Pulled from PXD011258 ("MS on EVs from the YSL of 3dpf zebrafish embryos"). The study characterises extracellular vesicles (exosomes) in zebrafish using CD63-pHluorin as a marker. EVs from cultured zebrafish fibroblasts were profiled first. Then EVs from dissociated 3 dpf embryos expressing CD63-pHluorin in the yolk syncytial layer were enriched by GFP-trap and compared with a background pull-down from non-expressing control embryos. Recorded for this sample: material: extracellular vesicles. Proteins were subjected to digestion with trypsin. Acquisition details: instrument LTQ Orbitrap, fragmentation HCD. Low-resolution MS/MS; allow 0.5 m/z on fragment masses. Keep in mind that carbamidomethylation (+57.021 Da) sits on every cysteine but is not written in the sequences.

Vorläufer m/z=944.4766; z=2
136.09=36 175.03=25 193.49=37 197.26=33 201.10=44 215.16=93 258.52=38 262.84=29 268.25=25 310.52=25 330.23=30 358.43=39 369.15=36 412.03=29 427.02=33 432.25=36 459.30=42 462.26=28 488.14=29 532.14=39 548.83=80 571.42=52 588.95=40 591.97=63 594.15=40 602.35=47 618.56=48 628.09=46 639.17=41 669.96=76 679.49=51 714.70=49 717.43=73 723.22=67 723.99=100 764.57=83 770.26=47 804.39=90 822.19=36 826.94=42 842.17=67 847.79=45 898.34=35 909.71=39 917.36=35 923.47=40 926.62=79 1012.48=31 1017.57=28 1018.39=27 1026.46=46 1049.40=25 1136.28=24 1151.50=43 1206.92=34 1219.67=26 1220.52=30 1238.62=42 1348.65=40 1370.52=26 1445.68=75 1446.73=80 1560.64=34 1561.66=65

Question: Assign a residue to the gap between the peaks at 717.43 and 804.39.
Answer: The spacing comes out at 86.96. That corresponds to serine (S), residue mass 87.03.

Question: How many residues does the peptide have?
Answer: A total of 17 residues.

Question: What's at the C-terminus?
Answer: Residue: lysine (K).

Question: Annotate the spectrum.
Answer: 215.16 is b2 | 804.39 is y7 | 1446.73 is y13 13C | 1445.68 is y13 | 717.43 is y6 | 459.30 is y8^2 | 1348.65 is y12 | 432.25 is y4 | 917.36 is y8 | 1560.64 is y14 | 1219.67 is y11

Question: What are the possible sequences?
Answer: ITIDPESNTISVWNNGK
Confidence in the match: 99%
Could also be: none close